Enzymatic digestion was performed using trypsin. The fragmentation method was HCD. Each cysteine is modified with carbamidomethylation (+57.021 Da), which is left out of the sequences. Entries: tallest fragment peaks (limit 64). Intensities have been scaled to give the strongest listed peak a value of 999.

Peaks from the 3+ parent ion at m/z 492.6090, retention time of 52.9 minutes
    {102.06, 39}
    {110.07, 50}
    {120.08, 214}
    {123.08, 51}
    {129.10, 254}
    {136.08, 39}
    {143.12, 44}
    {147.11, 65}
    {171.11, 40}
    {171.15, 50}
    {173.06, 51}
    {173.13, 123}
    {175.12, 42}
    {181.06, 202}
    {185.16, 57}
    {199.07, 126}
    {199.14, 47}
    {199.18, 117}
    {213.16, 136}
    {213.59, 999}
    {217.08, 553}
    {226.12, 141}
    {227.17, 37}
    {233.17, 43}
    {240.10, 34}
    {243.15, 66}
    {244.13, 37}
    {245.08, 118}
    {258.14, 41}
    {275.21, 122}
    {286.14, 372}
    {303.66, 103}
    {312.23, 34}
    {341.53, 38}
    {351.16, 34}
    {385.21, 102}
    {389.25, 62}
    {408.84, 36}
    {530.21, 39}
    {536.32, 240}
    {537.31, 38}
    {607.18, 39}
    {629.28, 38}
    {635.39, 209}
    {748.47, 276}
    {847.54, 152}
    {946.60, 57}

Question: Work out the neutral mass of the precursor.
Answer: By the relation M = (m/z − 1.00728) × 3, M is 1474.805 Da.

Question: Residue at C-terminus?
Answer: Residue: lysine (K).

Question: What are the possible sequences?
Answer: DEDGLVVLVFNKK
Chance of being right: 99%
Runners-up: none close

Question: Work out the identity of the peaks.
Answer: 102.06 is E immonium, 120.08 is F immonium, 129.10 is y1-18, 147.11 is y1, 217.08 is a2, 245.08 is b2, 275.21 is y2, 286.14 is DGL internal, 312.23 is LVV internal, 385.21 is DGLV internal, 389.25 is y3, 530.21 is b5, 536.32 is y4, 629.28 is b6, 635.39 is y5, 748.47 is y6, 847.54 is y7, 946.60 is y8

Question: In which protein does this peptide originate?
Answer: Nucleoporin p54 (NUP54, Q7Z3B4, Homo sapiens), residues 186 to 198.

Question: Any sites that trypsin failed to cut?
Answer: 1, after K12.